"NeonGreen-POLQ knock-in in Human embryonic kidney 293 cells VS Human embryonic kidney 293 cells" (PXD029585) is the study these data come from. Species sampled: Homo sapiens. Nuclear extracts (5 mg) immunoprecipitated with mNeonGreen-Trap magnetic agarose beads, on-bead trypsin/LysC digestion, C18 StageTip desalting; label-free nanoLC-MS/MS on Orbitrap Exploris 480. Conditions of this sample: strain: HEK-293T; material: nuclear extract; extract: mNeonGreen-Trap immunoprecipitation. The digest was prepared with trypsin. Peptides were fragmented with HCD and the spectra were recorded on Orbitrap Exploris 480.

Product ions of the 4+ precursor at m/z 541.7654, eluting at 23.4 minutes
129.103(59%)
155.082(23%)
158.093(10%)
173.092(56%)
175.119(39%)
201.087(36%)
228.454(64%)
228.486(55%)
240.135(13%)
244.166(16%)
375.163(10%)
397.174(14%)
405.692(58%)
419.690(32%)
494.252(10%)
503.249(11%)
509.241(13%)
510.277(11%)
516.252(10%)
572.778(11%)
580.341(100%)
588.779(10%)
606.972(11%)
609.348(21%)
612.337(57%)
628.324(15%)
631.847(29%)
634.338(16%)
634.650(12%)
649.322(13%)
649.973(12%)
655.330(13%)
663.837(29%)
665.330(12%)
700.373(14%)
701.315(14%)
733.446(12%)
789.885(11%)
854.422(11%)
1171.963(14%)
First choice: AEEKENHCPTM(ox)LRPLSHR [strong, 90%]
Elemental formula: C89H146N30O29S2; Bond coverage: 6 of 17; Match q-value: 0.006; Source protein: Kinesin-like protein KIF22 (KIF22, Q14807); Residues: 501-518; Neutral mass: 2163.032 Da
Labelled peaks: y10-CH4SO++ at 580.341 | y10++ at 612.337 | a2 at 173.092 | y1 at 175.119 | b2 at 201.087 | b7++ at 419.690 | y11-CH4SO++ at 631.847 | y11++ at 663.837 | y5 at 609.348 | b6 at 701.315 | y16+++ at 655.330 | y1-NH3 at 158.093